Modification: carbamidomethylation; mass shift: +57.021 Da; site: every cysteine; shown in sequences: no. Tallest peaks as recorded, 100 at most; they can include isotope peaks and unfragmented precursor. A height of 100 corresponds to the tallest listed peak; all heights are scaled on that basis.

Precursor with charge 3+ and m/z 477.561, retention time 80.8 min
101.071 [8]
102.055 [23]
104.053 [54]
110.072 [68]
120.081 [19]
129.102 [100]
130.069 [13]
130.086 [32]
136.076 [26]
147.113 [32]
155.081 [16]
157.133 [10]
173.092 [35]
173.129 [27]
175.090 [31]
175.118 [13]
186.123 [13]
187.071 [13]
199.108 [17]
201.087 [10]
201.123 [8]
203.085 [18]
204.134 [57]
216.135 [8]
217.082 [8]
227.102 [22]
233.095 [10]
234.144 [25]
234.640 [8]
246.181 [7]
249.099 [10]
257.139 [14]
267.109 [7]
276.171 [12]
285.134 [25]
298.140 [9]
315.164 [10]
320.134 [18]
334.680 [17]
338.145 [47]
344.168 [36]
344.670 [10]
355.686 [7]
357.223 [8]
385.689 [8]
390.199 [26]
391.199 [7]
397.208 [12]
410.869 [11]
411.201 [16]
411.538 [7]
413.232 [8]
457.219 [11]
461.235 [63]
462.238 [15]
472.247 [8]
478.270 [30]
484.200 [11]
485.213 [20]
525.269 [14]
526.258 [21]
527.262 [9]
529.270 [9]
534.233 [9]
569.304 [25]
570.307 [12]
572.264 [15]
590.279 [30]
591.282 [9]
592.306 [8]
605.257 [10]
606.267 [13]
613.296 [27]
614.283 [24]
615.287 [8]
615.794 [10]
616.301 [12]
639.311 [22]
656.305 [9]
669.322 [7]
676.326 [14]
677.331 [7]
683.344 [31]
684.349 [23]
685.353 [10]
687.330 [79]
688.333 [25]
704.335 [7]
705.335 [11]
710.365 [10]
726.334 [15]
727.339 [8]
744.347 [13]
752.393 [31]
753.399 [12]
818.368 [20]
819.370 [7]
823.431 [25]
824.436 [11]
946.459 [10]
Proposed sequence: AEHFKMPEAGEGK 99%
Modifications: none
Calculated monoisotopic mass: 1429.6660 Da
Explained intensity: 62%
Species: Homo sapiens
Marked peaks:
102.055: Imm-E
104.053: Imm-M
110.072: Imm-H
120.081: Imm-F
129.102: y1-H2O
130.086: y1-NH3
147.113: y1
173.092: a2
186.123: y2-H2O
187.071: internal GE
199.108: internal PE-CO
201.087: b2
204.134: y2
227.102: internal PE
249.099: internal EH-H2O
257.139: internal HF-CO
267.109: internal EH
276.171: internal FK
285.134: internal HF
298.140: internal PEA
315.164: y3-H2O
320.134: b3-H2O
338.145: b3
344.168: y7++
344.670: y7++ isotope
390.199: y4
391.199: y4 isotope
410.869: y11+++
411.201: y11+++ isotope
411.538: y11+++ 2nd isotope
413.232: internal HFK
457.219: a4
461.235: y5
462.238: y5 isotope
484.200: internal PEAGE
485.213: b4
572.264: y6-H2O
590.279: y6
591.282: y6 isotope
614.283: b11++
615.794: y11++
616.301: y11++ isotope
669.322: y7-H2O
687.330: y7
688.333: y7 isotope
726.334: b6-H2O
727.339: b6-H2O isotope
744.347: b6
818.368: y8
819.370: y8 isotope
946.459: y9

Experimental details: The sample material stems from Homo sapiens. Conditions of this sample: material: cell line; strain: PEO1. The sample was digested using trypsin. Fragmentation used: HCD.